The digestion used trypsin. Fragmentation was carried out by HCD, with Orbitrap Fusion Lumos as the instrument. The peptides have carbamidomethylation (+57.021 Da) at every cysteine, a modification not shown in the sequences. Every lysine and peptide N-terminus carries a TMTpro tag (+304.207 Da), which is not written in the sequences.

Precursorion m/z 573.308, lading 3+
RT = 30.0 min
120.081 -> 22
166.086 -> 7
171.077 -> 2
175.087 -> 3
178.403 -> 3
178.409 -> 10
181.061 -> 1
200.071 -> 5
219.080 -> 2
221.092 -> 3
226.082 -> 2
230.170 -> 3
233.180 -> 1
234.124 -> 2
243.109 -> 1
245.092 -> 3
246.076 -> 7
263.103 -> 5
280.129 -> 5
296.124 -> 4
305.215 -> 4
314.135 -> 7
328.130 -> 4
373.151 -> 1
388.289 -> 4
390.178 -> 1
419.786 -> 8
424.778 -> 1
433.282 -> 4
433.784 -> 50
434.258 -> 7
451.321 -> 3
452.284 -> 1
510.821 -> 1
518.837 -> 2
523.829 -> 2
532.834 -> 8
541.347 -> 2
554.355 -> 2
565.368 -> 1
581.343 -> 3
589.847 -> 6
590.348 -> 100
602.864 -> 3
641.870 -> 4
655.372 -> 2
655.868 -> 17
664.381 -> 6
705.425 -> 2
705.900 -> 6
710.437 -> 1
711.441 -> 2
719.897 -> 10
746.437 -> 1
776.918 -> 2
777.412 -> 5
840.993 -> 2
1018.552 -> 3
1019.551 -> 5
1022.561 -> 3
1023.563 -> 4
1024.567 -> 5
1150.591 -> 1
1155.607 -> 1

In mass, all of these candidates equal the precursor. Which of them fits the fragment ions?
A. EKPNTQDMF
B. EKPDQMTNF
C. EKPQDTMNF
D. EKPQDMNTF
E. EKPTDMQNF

Choose E, EKPTDMQNF. Series b and y, matched ions: 5 for A, 6 for B, 6 for C, 4 for D and 9 for E.

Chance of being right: 99%
Fragment matches: immonium F 120.081, y_1 166.086, int(QN) 243.109, y_2-17 263.103, y_2 280.129, int(PTD-18) 296.124, tag ion 305.215, int(PTD) 314.135, y_3-18 390.178, b_2-18^2 424.778, b_2^2 433.784, b_1 434.258, b_4-18^2 523.829, b_4^2 532.834, b_5-18^2 581.343, b_5^2 590.348, b_6^2 655.868, b_7^2 719.897, int(KPTD) 746.437, b_8^2 776.918